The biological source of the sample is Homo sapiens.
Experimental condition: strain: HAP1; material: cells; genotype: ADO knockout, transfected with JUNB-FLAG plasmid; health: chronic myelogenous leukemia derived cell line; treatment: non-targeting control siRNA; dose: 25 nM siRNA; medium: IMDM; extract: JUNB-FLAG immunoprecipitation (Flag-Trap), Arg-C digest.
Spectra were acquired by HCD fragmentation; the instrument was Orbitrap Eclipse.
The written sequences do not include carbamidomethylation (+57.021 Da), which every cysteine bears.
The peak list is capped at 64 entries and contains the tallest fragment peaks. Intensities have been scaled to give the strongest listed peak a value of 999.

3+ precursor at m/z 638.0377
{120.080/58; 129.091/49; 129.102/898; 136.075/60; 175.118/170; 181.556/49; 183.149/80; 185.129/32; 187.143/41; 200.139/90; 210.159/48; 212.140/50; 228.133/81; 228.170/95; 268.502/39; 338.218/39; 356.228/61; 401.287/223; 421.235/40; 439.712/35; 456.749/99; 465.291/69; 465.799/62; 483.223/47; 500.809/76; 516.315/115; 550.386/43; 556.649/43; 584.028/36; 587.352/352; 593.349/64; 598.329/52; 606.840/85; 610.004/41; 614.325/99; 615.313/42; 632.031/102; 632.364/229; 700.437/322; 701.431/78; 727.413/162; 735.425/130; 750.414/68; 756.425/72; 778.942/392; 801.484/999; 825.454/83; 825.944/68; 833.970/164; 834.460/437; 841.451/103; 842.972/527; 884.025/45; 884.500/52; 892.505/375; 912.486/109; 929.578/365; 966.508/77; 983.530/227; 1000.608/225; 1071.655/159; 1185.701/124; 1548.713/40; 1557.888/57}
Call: KVQSGNINAAKTIADIIR, secure
Chemical formula: C82H146N26O26; Monoisotopic mass: 1911.0902 Da; Mass error: +0.6 ppm; Share of listed intensity explained: 77%; Bonds covered: 15 of 17; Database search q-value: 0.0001; Source protein: T-complex protein 1 subunit gamma (CCT3, P49368); Residues: 21-38; Order not shown by the fragments: G5-N6
Identified fragments: 175.118: y1, 185.129: internal-IA, 200.139: internal-AK, 210.159: b2-H2O, 228.133: internal-VQ, 228.170: b2, 338.218: b3-H2O, 356.228: b3, 401.287: y3, 421.235: b8^2, 456.749: b9^2, 465.291: y8^2, 500.809: y9^2, 516.315: y4, 587.352: y5, 593.349: y11^2, 598.329: b12-NH3^2, 606.840: b12^2, 614.325: b6, 632.031: precursor-H2O^3, 632.364: precursor-NH3^3, 700.437: y6, 727.413: b7, 735.425: y14^2, 756.425: b15^2, 778.942: y15^2, 801.484: y7, 833.970: y16-H2O^2, 834.460: y16-NH3^2, 841.451: b8, 842.972: y16^2, 884.500: a9, 892.505: y17^2, 912.486: b9, 929.578: y8, 966.508: b10-NH3, 983.530: b10, 1000.608: y9, 1071.655: y10, 1185.701: y11